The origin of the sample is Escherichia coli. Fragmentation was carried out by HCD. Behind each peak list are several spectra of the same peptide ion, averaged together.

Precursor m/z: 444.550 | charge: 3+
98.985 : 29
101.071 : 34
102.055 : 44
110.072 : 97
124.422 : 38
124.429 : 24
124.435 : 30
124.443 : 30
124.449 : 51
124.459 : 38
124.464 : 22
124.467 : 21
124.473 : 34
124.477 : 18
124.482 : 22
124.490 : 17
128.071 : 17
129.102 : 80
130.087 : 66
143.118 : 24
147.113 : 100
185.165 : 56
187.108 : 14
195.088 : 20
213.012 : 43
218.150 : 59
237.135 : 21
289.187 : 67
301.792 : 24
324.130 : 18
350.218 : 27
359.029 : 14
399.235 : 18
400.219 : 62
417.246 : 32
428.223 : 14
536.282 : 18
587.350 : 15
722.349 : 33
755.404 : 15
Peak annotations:
m/z 147.113: y1 +K
m/z 218.150: y2 +A
m/z 289.187: y3 +A
m/z 417.246: y4 +Q
m/z 587.350: y6 +GL
m/z 129.102: y1-H2O
m/z 130.087: y1-NH3
m/z 399.235: y4-H2O
m/z 400.219: y4-NH3
m/z 185.165: a2
m/z 101.071: immonium Q
m/z 102.055: immonium E
m/z 110.072: immonium H
First choice: LVH[Phospho]GEEGLQAAK
Estimated confidence: 90%
Mods: phosphorylation on H3
Elemental formula: C54H91N16O21P
Protein match: Tyrosine--tRNA ligase (tyrS, P0AGJ9)